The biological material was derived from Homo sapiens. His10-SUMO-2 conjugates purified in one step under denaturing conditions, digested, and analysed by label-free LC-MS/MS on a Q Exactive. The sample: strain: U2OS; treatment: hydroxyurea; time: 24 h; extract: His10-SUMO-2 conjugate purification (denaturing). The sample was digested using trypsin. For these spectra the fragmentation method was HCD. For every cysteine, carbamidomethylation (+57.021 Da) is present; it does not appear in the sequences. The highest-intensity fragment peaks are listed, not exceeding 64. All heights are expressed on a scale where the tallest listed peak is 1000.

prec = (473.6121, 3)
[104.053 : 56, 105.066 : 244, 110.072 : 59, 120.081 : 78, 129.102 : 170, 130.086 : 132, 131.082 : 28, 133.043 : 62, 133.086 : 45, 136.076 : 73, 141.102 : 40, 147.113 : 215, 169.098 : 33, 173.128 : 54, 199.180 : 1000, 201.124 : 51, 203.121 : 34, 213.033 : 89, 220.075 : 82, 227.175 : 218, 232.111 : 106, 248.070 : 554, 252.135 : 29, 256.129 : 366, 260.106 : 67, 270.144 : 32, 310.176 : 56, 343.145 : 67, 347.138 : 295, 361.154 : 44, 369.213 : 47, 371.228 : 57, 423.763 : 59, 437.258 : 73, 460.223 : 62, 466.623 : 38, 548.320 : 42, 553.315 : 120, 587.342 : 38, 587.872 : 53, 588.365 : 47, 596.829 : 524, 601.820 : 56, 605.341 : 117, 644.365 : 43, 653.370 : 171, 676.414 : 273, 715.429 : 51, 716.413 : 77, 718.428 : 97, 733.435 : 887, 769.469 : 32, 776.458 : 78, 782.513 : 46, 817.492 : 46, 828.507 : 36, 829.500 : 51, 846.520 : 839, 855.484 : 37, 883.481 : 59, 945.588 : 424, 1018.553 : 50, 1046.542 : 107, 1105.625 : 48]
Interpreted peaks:
147.113,y1
310.176,y2
676.414,y5
733.435,y6
846.520,y7
423.763,y7²⁺
945.588,y8
1105.625,y9
553.315,y9²⁺
369.213,y9³⁺
596.829,y10²⁺
653.370,y11²⁺
227.175,b2
129.102,y1-H2O
130.086,y1-NH3
716.413,y6-NH3
829.500,y7-NH3
644.365,y11-H2O²⁺
199.180,a2
173.128,internal LS-CO
201.124,internal LS
220.075,internal SC-CO
232.111,internal CV-CO
248.070,internal SC
260.106,internal CV
343.145,internal LSC-H2O
347.138,internal SCV
361.154,internal LSC
460.223,internal LSCV
133.043,imm(C(cam))
136.076,imm(Y)
Best hit: LLSCVLGPRLYK
Confidence in the match: 99%
Competing matches: nothing close
Mods: only the fixed ones
Monoisotopic mass: 1417.8115 Da
Precursor mass error: +2.1 ppm
Matched intensity: 75%
Bonds covered: 9 of 11
Protein's organism: Homo sapiens
Stretches of unproven order: P8-L10